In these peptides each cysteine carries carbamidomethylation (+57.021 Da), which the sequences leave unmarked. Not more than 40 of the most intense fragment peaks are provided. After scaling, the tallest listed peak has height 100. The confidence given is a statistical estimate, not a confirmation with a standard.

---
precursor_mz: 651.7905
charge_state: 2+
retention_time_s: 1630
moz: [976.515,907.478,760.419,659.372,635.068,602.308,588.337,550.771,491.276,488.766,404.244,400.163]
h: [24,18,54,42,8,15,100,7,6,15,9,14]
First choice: NNS[Phospho]FTAPSTVGK, probability 0.99
PTMs: phosphorylation on S3 | Chemical formula: C52H84N15O22P | Monoisotopic mass: 1301.5653 Da | Precursor mass error: +0.9 ppm | Explained intensity: 86% | From protein: Poly(A)-specific ribonuclease PARN (PARN, O95453) | Position in protein: 555-566 | Precursor neutral mass: 1301.566 Da | Order taken from the database: N1-S3, T9-K12
Assigned peaks: 404.244 -> y4, 491.276 -> y5, 588.337 -> y6, 659.372 -> y7, 760.419 -> y8, 907.478 -> y9, 976.515 -> y10-H3PO4, 488.766 -> y10-H3PO4++

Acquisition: The specimen is from Homo sapiens. Sample details: strain: HL-60; material: acute myeloid leukaemia cell line cells; health: acute myeloid leukaemia; extract: phosphopeptide enrichment (TiO2). The proteins were cleaved with trypsin. MS used: Q Exactive.